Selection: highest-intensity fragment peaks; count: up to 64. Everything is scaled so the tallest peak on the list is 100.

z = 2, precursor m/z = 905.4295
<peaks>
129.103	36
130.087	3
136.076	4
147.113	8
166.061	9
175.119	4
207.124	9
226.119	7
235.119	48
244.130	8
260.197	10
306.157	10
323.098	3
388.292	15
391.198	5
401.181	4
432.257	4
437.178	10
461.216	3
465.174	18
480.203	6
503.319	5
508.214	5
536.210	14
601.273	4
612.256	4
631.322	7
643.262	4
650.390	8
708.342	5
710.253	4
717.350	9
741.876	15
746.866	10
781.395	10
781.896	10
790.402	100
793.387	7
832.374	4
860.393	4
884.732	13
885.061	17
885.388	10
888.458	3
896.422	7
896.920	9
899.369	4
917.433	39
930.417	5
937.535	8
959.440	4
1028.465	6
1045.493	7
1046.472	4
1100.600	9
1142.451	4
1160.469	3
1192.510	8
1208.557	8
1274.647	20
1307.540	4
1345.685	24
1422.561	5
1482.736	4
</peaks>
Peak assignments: 129.103: y1-H2O; 130.087: y1-NH3; 136.076: imm. Y; 147.113: y1; 207.124: internal PH-CO; 235.119: internal PH; 244.130: internal DK; 260.197: y2; 306.157: internal PHA; 388.292: y3; 391.198: internal FDK; 437.178: a4; 465.174: b4; 480.203: internal PHAC(pam); 503.319: y4; 508.214: a5; 536.210: b5; 643.262: internal PHAC(pam)Y; 650.390: y5; 710.253: b6; 741.876: y12²⁺; 781.395: y13-H2O²⁺; 781.896: y13-H2O²⁺ 13C; 790.402: y13²⁺; 832.374: b14²⁺; 896.422: parent-H2O²⁺; 896.920: parent-NH3²⁺; 937.535: y8; 1100.600: y9; 1142.451: b10-H2O; 1160.469: b10; 1274.647: y10; 1307.540: b11; 1345.685: y11; 1422.561: b12; 1482.736: y12
Putative IDs:
  DDPHAC(pam)YSTVFDKLK, 0.90
PTMs: propionamide on C6
Calculated monoisotopic mass: 1808.8403 Da
Precursor error: +2.3 ppm
Matched intensity: 69%
Bonds covered: 11 of 14
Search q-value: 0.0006
From protein: Albumin (ALB, P02769)
Order not shown by the fragments: S8-V10

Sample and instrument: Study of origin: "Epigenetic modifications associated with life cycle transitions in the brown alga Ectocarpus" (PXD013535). The sample under study is from Ectocarpus siliculosus. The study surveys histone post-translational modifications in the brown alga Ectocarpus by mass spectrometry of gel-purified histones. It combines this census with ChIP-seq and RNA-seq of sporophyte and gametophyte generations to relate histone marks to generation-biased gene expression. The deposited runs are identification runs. The sample: strain: Ec32; material: histones from isolated nuclei; extract: acid-extracted histones, SDS-PAGE gel band, protease digest. Digest: trypsin. Mass spectrometer Q Exactive HF-X, fragmentation HCD.